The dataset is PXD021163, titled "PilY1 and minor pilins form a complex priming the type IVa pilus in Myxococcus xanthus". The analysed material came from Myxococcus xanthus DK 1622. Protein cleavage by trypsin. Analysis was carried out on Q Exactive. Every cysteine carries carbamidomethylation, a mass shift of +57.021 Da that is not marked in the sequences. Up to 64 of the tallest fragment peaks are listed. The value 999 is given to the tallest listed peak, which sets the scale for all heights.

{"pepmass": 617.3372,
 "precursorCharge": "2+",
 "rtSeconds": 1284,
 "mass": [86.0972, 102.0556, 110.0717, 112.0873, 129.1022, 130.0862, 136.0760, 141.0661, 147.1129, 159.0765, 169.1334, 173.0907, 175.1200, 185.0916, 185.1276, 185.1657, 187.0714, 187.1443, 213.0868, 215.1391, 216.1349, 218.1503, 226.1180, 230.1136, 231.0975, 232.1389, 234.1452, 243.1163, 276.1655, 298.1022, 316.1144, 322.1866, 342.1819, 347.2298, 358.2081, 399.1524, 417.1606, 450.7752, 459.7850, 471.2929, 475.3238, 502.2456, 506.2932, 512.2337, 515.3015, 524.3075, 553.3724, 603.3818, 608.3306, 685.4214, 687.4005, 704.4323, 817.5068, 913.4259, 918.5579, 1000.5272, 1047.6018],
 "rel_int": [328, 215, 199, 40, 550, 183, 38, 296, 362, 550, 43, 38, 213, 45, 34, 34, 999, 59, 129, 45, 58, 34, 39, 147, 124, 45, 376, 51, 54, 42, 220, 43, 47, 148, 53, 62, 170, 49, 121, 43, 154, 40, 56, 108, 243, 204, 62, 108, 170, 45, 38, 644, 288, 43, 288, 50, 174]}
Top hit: GEETLTQKLSK
Reliability: 0.99
Lower-ranked matches: none in contention
Modifications: none | Elemental formula: C52H92N14O20 | Matched intensity: 83% | Source protein: Alkyl hydroperoxide reductase C (ahpC, Q1DC07) | Position in protein: 172-182 | Measured neutral mass: 1232.660 Da
Fragment ions:
187.0714 b2
704.4323 y6
129.1022 y1-H2O
159.0765 a2
234.1452 y2
147.1129 y1
86.0972 imm. L/I
817.5068 y7
918.5579 y8
515.3015 y9-H2O(2+)
316.1144 b3
102.0556 imm. E
524.3075 y9(2+)
130.0862 y1-NH3
1047.6018 y9
417.1606 b4
608.3306 p-H2O(2+)
475.3238 y4
347.2298 y3
230.1136 int. TQ
213.0868 int. ET-H2O
231.0975 int. ET
459.7850 y8(2+)
512.2337 b5-H2O
603.3818 y5
399.1524 b4-H2O
187.1443 int. TL-CO
216.1349 y2-H2O
358.2081 int. TQK
1000.5272 b9
450.7752 y8-H2O(2+)
215.1391 int. TL
471.2929 int. LTQK
298.1022 b3-H2O
687.4005 y6-NH3